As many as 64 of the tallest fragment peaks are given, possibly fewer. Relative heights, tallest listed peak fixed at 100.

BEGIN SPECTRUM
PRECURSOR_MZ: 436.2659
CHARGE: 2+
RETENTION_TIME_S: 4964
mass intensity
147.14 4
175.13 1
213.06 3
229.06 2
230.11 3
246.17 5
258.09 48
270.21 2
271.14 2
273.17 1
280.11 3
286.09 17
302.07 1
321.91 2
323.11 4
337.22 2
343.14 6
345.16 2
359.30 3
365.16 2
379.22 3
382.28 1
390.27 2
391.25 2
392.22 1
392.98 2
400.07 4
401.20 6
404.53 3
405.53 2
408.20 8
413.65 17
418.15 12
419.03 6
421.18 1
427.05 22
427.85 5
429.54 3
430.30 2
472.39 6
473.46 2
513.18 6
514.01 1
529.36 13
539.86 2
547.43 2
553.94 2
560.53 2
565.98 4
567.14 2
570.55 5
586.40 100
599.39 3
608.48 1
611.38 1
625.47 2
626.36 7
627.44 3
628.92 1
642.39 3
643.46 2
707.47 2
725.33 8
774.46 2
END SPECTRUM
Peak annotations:
| m/z | ion |
|---|---|
| 147.14 | y1 +K |
| 246.17 | y2 +V |
| 359.30 | y3 +I |
| 472.39 | y4 +L |
| 586.40 | y5 +N |
| 286.09 | b2 +(+57.02)-DI |
| 400.07 | b3 +N |
| 513.18 | b4 +L |
| 626.36 | b5 +I |
| 725.33 | b6 +V |
| 707.47 | b6-18 |
| 258.09 | a2 |
| 427.05 | prec-18^2 |
| 473.46 | y4 iso1 |
| 514.01 | b4 iso1 |
| 627.44 | b5 iso1 |
Match: (+57.02)-DINLIVK
Posterior probability: 65%
Could also be: D(+57.02)INLIVK [5%]; something unlisted [30%]

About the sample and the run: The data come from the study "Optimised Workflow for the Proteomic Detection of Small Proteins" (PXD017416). Derived from Bacillus subtilis subsp. subtilis str. 168. Protease: trypsin. Peptide fragmentation: CID. Fragments were measured at unit resolution, so match them within 0.5 m/z.